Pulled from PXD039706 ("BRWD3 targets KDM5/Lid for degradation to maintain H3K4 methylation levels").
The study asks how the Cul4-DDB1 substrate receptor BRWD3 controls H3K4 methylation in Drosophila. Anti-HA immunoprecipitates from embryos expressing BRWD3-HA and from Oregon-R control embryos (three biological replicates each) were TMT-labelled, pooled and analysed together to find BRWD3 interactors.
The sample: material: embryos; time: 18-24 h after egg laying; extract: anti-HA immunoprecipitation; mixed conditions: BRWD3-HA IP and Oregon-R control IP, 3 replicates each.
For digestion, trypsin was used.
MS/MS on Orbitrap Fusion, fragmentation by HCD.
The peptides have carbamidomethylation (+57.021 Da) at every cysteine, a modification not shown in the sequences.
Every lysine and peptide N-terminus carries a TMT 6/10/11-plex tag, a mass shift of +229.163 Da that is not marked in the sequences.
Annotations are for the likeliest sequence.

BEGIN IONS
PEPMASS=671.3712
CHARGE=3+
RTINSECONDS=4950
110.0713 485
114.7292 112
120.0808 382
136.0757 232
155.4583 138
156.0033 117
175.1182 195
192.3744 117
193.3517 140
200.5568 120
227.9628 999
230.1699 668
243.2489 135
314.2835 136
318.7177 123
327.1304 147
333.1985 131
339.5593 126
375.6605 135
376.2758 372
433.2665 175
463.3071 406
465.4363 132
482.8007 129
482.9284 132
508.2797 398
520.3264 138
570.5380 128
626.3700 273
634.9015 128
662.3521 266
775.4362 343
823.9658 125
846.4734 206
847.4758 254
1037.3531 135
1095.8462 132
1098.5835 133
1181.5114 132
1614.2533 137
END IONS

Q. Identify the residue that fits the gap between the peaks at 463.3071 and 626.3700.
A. Between the peaks lies a gap of 163.0629, matching tyrosine (Y), for which the residue mass is 163.0633.

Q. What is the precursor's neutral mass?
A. The expression (m/z − 1.00728) × 3 evaluates to 2011.092 Da.

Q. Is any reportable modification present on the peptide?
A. None to report.

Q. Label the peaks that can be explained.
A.
immonium F 120.0808
immonium Y 136.0757
cleaved tag 230.1699
PND internal 327.1304
y1 376.2758
y2 463.3071
b2 508.2797
y3 626.3700
b4 662.3521
b5 775.4362
b6 846.4734

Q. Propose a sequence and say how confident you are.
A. MFPGLALPNDTYSK
Estimated probability: 99%
Close rivals: n/a

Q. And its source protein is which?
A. ATP-dependent RNA helicase DHX8 (pea, A1Z9L3), residues 102 to 115.

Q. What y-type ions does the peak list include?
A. y1, y2 and y3.

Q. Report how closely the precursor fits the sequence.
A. The m/z should be 671.3691 in theory, so the error is +3.1 ppm.

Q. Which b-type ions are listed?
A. b2, b4, b5 and b6.